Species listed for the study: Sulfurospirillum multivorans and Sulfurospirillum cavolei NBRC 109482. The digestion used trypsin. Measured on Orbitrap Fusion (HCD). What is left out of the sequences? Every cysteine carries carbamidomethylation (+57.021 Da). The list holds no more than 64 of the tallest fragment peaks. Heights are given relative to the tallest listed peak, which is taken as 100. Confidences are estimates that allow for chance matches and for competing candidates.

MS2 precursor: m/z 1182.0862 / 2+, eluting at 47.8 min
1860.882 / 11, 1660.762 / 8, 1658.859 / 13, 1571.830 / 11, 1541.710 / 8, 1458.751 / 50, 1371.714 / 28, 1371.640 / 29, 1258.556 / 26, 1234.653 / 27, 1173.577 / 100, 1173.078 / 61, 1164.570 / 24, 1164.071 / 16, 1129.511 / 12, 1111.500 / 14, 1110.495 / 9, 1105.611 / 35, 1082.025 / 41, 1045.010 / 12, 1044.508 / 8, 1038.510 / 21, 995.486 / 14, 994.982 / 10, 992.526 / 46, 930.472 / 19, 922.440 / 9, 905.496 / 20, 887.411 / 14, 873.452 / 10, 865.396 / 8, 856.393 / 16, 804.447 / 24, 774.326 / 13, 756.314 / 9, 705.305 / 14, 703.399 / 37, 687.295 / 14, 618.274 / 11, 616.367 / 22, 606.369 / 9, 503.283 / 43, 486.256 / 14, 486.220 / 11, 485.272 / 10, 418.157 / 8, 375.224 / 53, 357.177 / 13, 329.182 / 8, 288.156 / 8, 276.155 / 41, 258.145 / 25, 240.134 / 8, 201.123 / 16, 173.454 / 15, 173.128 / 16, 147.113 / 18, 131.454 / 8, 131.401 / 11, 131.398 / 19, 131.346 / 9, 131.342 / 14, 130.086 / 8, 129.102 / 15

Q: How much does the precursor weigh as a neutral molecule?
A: 2362.158 Da; that is (m/z − 1.00728) times 2.

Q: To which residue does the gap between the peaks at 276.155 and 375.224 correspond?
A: Gap of 99.069 observed, consistent with residue mass 99.068 for valine (V).

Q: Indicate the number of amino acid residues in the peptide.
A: Length: 22 residues.

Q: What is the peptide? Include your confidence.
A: SLSSENSSISHELSTTSLQVEK
Reliability: near certain, 99%

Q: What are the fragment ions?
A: y1 147.11 | y2 276.16 | y3 375.22 | y4 503.28 | y5 616.37 | y6 703.40 | y7 804.45 | y8 905.50 | y9 992.53 | y10 1105.61 | y11 1234.65 | y12 1371.71 | y13 1458.75 | y14 1571.83 | y15 1658.86 | y16^2 873.45 | y17^2 930.47 | y19^2 1038.51 | y20^2 1082.03 | b2 201.12 | b3 288.16 | b6 618.27 | b7 705.31 | b11 1129.51 | b12 1258.56 | b13 1371.64 | b16 1660.76 | b18 1860.88 | b19^2 994.98 | b20^2 1044.51 | y1-H2O 129.10 | y1-NH3 130.09 | y2-H2O 258.15 | y4-H2O 485.27 | y4-NH3 486.26 | b4-H2O 357.18 | b5-H2O 486.22 | b7-H2O 687.30 | b8-H2O 774.33 | b9-H2O 887.41 | b11-H2O 1111.50 | b15-H2O 1541.71 | b17-H2O^2 865.40 | b18-NH3^2 922.44 | a2 173.13 | precursor-H2O^2 1173.08 | precursor-NH3^2 1173.58 | int SLQ 329.18 | int SSEN 418.16 | b19^2 13C 995.49 | b20^2 13C 1045.01

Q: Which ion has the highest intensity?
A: m/z 1173.577 is due to precursor-NH3^2, that is, the whole peptide after loss of ammonia.

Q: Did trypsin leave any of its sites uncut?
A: Count: 0.

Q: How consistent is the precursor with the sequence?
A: m/z (calc) = 1182.0823; error = +3.3 ppm.

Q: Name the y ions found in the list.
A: y1, y2, y3, y4, y5, y6, y7, y8, y9, y10, y11, y12, y13, y14, y15, y16, y17, y19 and y20.